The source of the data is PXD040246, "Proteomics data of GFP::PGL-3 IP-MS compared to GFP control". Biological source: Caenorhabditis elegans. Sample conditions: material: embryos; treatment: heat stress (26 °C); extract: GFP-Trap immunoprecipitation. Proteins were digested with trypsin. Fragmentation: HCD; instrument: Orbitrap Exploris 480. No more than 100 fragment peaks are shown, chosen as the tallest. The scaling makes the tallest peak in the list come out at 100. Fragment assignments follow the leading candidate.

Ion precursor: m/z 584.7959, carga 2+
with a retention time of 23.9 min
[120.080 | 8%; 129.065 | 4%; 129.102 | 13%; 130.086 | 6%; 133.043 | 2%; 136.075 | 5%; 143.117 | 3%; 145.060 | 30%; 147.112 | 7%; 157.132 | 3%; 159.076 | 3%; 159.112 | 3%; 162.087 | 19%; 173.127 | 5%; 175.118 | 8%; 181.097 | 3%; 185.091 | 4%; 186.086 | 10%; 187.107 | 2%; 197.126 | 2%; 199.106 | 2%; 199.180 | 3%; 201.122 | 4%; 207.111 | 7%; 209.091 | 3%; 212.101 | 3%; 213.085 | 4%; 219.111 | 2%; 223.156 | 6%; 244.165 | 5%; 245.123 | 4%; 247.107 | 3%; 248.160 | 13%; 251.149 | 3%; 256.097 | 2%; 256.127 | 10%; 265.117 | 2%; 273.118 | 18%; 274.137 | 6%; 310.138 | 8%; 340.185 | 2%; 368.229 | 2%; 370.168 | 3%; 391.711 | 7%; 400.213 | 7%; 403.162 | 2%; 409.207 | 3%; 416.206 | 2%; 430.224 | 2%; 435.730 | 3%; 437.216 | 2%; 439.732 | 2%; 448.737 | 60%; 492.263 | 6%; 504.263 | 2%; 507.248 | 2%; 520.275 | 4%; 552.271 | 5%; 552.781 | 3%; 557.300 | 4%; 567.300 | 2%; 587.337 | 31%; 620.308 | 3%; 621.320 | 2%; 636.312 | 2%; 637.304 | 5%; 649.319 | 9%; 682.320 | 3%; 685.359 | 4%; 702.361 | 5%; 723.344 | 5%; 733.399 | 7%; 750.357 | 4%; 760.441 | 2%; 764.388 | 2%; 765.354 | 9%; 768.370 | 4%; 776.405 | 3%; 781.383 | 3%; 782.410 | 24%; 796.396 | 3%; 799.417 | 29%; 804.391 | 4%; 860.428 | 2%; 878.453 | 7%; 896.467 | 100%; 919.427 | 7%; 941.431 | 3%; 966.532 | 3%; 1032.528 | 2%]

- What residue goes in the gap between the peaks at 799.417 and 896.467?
  The spacing of 97.050 matches proline (P), whose residue mass is 97.053.

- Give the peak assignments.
    147.112 y1+ +K
  248.160 y2+ +T
  587.337 y5+ +PLE
  702.361 y6+ +D
  799.417 y7+ +P
  400.213 y7++
  896.467 y8+ +P
  448.737 y8++
  145.060 b2+ +SG
  273.118 b3+ +Q
  370.168 b4+ +P
  129.102 y1-H2O+
  130.086 y1-NH3+
  878.453 y8-H2O+
  439.732 y8-H2O++
  245.123 a3+
  185.091 PD-CO internal
  186.086 GQ internal
  213.085 PD internal
  310.138 PPD internal
  340.185 PLE internal
  520.275 PPDPL internal
  649.319 PPDPLE internal

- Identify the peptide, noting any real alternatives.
  SGQPPDPLETK
ID confidence: firm

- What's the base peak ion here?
  m/z 896.467: y8+, the last 8 residues (PPDPLETK), charge 1+.

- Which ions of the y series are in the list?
  y1, y2, y5, y6, y7 and y8.